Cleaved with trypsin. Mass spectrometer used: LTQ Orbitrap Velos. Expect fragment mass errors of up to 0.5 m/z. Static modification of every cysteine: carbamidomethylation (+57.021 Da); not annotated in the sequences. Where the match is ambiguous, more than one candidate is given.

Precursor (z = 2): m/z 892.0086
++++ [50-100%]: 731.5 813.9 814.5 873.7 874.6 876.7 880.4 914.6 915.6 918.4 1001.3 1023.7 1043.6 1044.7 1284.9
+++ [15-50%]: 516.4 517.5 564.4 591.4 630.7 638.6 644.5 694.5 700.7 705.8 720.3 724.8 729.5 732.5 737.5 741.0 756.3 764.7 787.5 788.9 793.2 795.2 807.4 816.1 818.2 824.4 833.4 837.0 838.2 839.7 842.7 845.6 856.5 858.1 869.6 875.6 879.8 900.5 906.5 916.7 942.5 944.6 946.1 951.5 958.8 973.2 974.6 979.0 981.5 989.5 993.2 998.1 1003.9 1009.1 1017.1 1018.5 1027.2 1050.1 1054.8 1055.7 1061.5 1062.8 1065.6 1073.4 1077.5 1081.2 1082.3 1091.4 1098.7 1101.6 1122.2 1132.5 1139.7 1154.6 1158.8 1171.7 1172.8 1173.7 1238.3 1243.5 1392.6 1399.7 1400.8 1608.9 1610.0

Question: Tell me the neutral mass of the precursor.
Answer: 1782.003 Da, calculated as (m/z − 1.00728) × 2.

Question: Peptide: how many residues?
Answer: 16 residues in total.

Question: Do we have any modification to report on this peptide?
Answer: No, nothing to report.

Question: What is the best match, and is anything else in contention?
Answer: GVVQDLQQAISKLEVR
Posterior probability: 0.99
Competing matches: none

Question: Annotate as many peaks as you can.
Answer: 516.4 y4; 644.5 y5; 731.5 y6; 732.5 y6 isotope; 764.7 y13 2+; 813.9 y14 2+; 915.6 y8; 916.7 y8 isotope; 1043.6 y9; 1139.7 b11; 1171.7 y10; 1172.8 y10 isotope; 1284.9 y11; 1608.9 b15

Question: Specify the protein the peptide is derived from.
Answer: Elongation factor 1-delta (Eef1d, Q68FR9), residues 96 to 111; the same sequence is also encoded elsewhere (other genes: 1).

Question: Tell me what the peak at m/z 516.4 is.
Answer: m/z 516.4, ion y4, the last 4 residues (LEVR), charge 1+.

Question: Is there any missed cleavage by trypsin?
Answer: Total missed: 1 (after K12).